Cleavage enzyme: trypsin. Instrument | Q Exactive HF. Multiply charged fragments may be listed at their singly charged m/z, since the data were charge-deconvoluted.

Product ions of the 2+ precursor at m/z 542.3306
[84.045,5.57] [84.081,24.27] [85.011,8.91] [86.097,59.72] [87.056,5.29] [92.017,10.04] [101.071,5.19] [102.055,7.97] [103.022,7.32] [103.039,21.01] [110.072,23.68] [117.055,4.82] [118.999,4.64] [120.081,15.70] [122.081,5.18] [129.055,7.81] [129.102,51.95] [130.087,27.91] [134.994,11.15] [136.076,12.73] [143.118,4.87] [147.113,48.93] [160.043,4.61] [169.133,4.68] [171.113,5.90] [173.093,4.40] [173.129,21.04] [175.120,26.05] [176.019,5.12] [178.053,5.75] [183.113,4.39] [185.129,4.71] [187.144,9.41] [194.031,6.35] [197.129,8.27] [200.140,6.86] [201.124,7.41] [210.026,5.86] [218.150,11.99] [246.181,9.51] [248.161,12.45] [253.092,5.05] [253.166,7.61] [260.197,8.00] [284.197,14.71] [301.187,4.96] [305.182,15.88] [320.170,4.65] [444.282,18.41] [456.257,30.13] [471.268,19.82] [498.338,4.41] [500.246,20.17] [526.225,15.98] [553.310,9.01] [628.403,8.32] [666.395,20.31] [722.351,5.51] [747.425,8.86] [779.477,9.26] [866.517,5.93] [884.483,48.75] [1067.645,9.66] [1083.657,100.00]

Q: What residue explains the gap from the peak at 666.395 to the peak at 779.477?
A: The step is 113.082; leucine or isoleucine (L/I) has residue mass 113.084 and matches it.

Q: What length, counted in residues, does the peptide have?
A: Length: 10 residues.

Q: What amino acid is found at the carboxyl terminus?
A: K (lysine).

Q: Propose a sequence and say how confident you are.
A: LRADPIISAK, very high, 99%

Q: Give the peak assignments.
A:
imm K-NH3: 84.08
imm L/I: 86.10
y1-H2O: 129.10
y1-NH3: 130.09
y1: 147.11
y2-H2O: 200.14
y2-NH3: 201.12
y2: 218.15
b2-NH3: 253.17
y3: 305.18
b4: 456.26
b5: 553.31
y6: 628.40
b6: 666.40
b7: 779.48
b8: 866.52
prec: 1083.66

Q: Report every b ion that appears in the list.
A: b4, b5, b6, b7 and b8.

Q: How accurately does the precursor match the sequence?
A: Referenced to the computed m/z of 542.3297, the error is +1.7 ppm.